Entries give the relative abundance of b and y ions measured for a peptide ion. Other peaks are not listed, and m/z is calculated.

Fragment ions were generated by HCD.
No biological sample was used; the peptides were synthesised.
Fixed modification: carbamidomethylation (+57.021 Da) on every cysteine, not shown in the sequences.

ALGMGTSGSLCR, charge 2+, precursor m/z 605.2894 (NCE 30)
• 175.119 ... 5 = y1
• 185.128 ... 23 = b2
• 242.150 ... 46 = b3
• 335.150 ... 5 = y2
• 390.687 ... 1 = y7^2
• 448.234 ... 3 = y3
• 484.718 ... 1 = y9^2
• 513.229 ... 5 = y10^2
• 535.266 ... 7 = y4
• 569.771 ... 3 = y11^2
• 592.287 ... 24 = y5
• 679.319 ... 42 = y6
• 762.345 ... 1 = b9
• 780.367 ... 25 = y7
• 837.388 ... 100 = y8
• 968.429 ... 14 = y9
• 1025.450 ... 75 = y10

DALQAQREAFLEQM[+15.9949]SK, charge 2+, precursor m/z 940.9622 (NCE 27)
• 147.113 ... 8 = y1
• 187.071 ... 8 = b2
• 234.145 ... 31 = y2
• 300.155 ... 8 = b3
• 381.180 ... 36 = y3
• 428.214 ... 13 = b4
• 499.251 ... 8 = b5
• 509.239 ... 39 = y4
• 565.783 ... 8 = b10^2
• 622.325 ... 6 = b11^2
• 638.281 ... 42 = y5
• 686.846 ... 13 = b12^2
• 727.359 ... 8 = y12^2
• 750.876 ... 6 = b13^2
• 751.365 ... 28 = y6
• 783.411 ... 5 = b7
• 791.388 ... 20 = y13^2
• 824.393 ... 16 = b14^2
• 847.930 ... 14 = y14^2
• 883.449 ... 82 = y15^2
• 898.434 ... 21 = y7
• 969.471 ... 12 = y8
• 983.490 ... 35 = b9
• 1098.514 ... 6 = y9
• 1130.559 ... 53 = b10
• 1243.643 ... 67 = b11
• 1254.615 ... 5 = y10
• 1372.686 ... 100 = b12
• 1382.673 ... 4 = y11
• 1453.710 ... 8 = y12
• 1500.744 ... 47 = b13
• 1581.769 ... 4 = y13
• 1647.780 ... 12 = b14
• 1734.812 ... 5 = b15

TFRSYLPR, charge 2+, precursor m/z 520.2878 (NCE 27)
• 175.119 ... 64 = y1
• 249.123 ... 27 = b2
• 272.172 ... 32 = y2
• 396.230 ... 17 = y6^2
• 405.224 ... 25 = b3
• 492.257 ... 17 = b4
• 548.319 ... 21 = y4
• 635.351 ... 73 = y5
• 655.320 ... 13 = b5
• 768.404 ... 100 = b6
• 865.457 ... 22 = b7

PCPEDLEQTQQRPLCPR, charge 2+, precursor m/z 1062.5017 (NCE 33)
• 175.119 ... 4 = y1
• 258.091 ... 23 = b2
• 272.172 ... 12 = y2
• 599.213 ... 5 = b5
• 642.336 ... 46 = y10^2
• 642.339 ... 46 = y5
• 763.399 ... 100 = y12^2
• 820.912 ... 25 = y13^2
• 841.340 ... 4 = b7
• 933.960 ... 23 = y15^2
• 1013.975 ... 7 = y16^2
• 1283.664 ... 4 = y10
• 1866.913 ... 4 = y15

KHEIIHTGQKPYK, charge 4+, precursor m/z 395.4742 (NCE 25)
• 133.584 ... 1 = b2^2
• 147.113 ... 9 = y1
• 198.106 ... 1 = b3^2
• 204.118 ... 16 = y3^2
• 254.648 ... 1 = b4^2
• 266.161 ... 3 = b2
• 268.166 ... 1 = y4^2
• 287.164 ... 1 = b7^3
• 306.171 ... 1 = b8^3
• 310.176 ... 10 = y2
• 311.190 ... 1 = b5^2
• 320.175 ... 10 = y8^3
• 332.195 ... 1 = y5^2
• 348.858 ... 1 = b9^3
• 357.870 ... 2 = y9^3
• 360.706 ... 5 = y6^2
• 379.719 ... 8 = b6^2
• 391.556 ... 1 = b10^3
• 395.204 ... 10 = b3
• 407.229 ... 38 = y3
• 411.229 ... 23 = y7^2
• 423.907 ... 1 = b11^3
• 430.243 ... 2 = b7^2
• 438.579 ... 1 = y11^3
• 458.754 ... 2 = b8^2
• 478.261 ... 53 = b12^3
• 479.759 ... 22 = y8^2
• 484.265 ... 100 = y12^3
• 508.288 ... 5 = b4
• 522.783 ... 11 = b9^2
• 535.324 ... 3 = y4
• 536.301 ... 6 = y9^2
• 586.830 ... 2 = b10^2
• 592.843 ... 3 = y10^2
• 621.372 ... 3 = b5
• 657.364 ... 4 = y11^2
• 663.382 ... 1 = y5
• 720.404 ... 5 = y6
• 758.431 ... 1 = b6
• 821.452 ... 6 = y7
• 958.510 ... 1 = y8
• 1044.558 ... 1 = b9

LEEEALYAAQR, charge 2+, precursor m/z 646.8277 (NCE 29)
• 175.119 ... 13 = y1
• 243.134 ... 54 = b2
• 303.178 ... 8 = y2
• 372.177 ... 16 = b3
• 374.215 ... 20 = y3
• 445.252 ... 47 = y4
• 501.219 ... 7 = b4
• 572.256 ... 13 = b5
• 608.315 ... 100 = y5
• 685.340 ... 2 = b6
• 721.399 ... 58 = y6
• 792.436 ... 57 = y7
• 921.479 ... 34 = y8
• 1050.521 ... 68 = y9
• 1179.564 ... 9 = y10